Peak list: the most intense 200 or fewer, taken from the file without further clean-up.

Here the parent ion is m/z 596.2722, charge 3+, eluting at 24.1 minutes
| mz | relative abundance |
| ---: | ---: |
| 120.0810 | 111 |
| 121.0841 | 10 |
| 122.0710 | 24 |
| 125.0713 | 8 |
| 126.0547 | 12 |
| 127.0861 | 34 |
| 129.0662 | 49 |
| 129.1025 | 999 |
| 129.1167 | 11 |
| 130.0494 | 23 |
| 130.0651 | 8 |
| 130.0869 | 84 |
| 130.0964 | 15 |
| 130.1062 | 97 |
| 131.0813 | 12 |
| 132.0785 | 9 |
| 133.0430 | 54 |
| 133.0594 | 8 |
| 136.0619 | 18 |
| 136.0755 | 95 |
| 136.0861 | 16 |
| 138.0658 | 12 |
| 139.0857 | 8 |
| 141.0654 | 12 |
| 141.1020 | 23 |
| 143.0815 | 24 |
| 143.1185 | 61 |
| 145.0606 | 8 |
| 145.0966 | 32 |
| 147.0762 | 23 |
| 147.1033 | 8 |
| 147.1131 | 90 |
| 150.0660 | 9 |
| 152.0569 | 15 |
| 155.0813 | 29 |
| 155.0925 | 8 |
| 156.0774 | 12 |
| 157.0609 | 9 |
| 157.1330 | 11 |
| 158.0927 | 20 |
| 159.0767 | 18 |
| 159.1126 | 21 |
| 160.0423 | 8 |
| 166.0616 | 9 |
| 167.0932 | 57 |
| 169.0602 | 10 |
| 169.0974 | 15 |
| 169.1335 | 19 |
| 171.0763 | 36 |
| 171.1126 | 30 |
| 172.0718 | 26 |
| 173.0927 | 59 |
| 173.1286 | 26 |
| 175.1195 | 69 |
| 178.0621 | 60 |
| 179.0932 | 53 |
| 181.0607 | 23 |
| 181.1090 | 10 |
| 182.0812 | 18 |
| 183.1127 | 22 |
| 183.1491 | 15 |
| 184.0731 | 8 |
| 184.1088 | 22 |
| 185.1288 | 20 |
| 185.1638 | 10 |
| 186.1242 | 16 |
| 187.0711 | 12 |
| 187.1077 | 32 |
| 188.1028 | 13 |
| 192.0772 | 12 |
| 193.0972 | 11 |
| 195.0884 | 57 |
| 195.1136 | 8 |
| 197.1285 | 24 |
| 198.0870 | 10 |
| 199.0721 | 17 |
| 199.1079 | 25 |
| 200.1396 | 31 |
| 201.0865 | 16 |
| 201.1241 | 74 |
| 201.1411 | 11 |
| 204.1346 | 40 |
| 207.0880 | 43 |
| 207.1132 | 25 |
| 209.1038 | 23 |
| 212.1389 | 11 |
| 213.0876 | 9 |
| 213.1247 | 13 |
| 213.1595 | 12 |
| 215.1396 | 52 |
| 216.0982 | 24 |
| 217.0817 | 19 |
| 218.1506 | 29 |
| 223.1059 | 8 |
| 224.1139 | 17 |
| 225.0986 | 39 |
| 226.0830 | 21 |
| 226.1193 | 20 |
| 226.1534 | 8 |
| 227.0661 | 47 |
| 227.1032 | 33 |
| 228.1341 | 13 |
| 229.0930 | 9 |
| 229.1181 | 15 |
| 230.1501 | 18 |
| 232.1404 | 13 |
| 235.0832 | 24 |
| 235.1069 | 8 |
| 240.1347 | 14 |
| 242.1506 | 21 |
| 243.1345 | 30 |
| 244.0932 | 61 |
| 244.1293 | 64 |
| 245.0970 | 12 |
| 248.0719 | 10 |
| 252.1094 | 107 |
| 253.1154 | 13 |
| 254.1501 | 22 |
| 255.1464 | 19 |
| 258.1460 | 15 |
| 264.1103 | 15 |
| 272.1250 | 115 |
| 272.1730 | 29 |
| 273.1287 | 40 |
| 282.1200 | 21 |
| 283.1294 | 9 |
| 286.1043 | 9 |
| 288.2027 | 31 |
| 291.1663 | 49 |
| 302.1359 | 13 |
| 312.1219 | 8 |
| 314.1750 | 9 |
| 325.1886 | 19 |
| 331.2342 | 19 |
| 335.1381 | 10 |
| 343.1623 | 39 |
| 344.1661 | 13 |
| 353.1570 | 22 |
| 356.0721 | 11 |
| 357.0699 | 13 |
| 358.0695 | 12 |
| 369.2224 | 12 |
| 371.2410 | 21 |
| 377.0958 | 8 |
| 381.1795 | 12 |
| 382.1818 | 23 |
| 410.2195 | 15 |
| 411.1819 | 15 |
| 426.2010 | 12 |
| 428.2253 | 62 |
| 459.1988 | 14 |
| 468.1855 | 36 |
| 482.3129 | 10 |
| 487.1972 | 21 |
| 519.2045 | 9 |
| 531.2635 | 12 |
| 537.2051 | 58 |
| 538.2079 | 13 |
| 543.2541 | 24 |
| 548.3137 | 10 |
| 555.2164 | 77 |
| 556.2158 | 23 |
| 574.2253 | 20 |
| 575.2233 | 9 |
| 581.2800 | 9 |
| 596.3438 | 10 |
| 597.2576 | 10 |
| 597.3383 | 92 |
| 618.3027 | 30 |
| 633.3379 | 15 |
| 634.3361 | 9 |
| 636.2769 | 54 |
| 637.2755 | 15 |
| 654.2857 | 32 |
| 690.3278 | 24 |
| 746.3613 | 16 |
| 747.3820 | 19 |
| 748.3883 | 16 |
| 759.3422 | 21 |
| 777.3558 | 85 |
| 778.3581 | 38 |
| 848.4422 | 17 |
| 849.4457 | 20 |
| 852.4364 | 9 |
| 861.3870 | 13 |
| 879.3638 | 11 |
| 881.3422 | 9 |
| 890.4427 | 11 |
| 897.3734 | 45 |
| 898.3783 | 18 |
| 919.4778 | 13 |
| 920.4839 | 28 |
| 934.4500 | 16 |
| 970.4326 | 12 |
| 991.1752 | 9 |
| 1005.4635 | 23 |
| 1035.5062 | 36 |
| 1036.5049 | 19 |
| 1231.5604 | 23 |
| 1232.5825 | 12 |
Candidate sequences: {"(+57.02)-GHTDSVQDISFDHSGK": 0.70}
Neutral mass: 1785.795 Da
What each peak is:
ion	m/z
Imm-F	120.0810
Imm-F M+1	121.0841
y1-H2O	129.1025
y1-NH3	130.0869
y1	147.1131
y2-H2O	186.1242
y2-NH3	187.1077
y2	204.1346
a2	224.1139
b2	252.1094
b2 M+1	253.1154
internal-HSG-H2O	264.1103
internal-HSG	282.1200
y3	291.1663
internal-DSV	302.1359
internal-VQD	343.1623
internal-VQD M+1	344.1661
b3	353.1570
y4-H2O	410.2195
y4	428.2253
b4	468.1855
internal-SFDH	487.1972
b5-H2O	537.2051
b5-H2O M+1	538.2079
y5	543.2541
b5	555.2164
b5 M+1	556.2158
b6-H2O	636.2769
b6-H2O M+1	637.2755
b6	654.2857
y6	690.3278
y7-H2O	759.3422
y7	777.3558
y7 M+1	778.3581
b8-H2O	879.3638
y8	890.4427
b8	897.3734
b8 M+1	898.3783
y9	1005.4635
y11	1232.5825

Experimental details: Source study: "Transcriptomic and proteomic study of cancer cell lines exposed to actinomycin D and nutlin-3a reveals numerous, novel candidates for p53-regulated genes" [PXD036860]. Sample source (organism): Homo sapiens. Experimental condition: strain: A549; time: 48 h; medium: DMEM + 10% FBS 24 h, then serum-free DMEM 24 h. Enzymatic digestion was performed using trypsin. Peptides were fragmented with HCD and the spectra were recorded on Q Exactive.